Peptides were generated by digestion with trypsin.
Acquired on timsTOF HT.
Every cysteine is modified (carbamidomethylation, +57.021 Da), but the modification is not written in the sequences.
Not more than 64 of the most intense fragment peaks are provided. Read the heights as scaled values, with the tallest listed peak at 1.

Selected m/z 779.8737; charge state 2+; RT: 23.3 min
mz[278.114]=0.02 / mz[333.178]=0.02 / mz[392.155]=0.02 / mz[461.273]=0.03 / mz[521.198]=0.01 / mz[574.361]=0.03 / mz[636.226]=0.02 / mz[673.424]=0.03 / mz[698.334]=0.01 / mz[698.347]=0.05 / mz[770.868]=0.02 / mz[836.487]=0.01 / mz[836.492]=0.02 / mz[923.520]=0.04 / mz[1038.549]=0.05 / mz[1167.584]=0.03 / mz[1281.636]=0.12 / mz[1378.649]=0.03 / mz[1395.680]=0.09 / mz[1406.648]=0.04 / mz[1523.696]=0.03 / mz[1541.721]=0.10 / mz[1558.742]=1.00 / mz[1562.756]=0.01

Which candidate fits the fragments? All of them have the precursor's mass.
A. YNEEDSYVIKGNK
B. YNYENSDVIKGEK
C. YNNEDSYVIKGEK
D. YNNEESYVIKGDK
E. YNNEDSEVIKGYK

C, that is, YNNEDSYVIKGEK.

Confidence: near certain
Peaks accounted for: 333.178 y3 | 461.273 y4 | 574.361 y5 | 673.424 y6 | 836.487 y7 | 923.520 y8 | 1038.549 y9 | 1167.584 y10 | 1281.636 y11 | 1395.680 y12 | 698.347 y12++ | 278.114 b2 | 392.155 b3 | 521.198 b4 | 636.226 b5 | 1378.649 y12-NH3 | 770.868 precursor-H2O++ | 1558.742 precursor